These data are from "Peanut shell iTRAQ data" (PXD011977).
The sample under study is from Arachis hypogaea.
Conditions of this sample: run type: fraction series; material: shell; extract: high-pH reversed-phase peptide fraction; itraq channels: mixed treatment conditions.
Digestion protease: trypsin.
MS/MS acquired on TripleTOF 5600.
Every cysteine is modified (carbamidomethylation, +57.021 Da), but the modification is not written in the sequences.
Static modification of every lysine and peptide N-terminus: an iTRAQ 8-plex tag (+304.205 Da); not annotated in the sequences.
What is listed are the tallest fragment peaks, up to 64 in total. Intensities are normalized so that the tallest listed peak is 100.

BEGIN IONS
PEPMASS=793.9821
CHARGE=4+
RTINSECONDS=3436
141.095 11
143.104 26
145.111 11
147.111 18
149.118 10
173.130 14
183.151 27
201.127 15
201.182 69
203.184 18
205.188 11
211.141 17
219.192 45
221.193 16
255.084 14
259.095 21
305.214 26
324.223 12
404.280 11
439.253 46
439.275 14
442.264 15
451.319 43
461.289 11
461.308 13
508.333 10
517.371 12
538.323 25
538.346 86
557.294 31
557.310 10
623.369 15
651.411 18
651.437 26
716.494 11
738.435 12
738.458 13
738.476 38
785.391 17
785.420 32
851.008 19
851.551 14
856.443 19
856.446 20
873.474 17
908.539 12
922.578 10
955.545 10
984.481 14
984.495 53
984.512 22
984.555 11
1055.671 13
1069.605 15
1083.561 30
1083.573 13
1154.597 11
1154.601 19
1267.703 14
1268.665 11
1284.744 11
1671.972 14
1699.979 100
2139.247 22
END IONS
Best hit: HDLDAQVALKPLIDLALSLSK
P(correct): 0.99
Modified residues: only the fixed ones
Elemental formula: C123[13C]21H246N35[15N]3O40
Calculated monoisotopic mass: 3171.8999 Da
Precursor mass error: -0.2 ppm
Matched intensity: 40%
Precursor neutral mass: 3171.899 Da
Order taken from the database: L3-D4, P11-D14
Assigned peaks: 451.319 is y1+ +K; 538.346 is y2+ +S; 651.437 is y3+ +L; 738.458 is y4+ +S; 851.551 is y5+ +L; 922.578 is y6+ +A; 442.264 is b1+ +H; 557.294 is b2+ +D; 785.420 is b4+ +LD; 856.446 is b5+ +A; 984.512 is b6+ +Q; 1083.573 is b7+ +V; 1154.601 is b8+ +A; 1267.703 is b9+ +L; 1699.979 is b10+ +K; 1069.605 is b14++; 439.253 is PLID internal; 716.494 is VALK internal; 305.214 is whole tag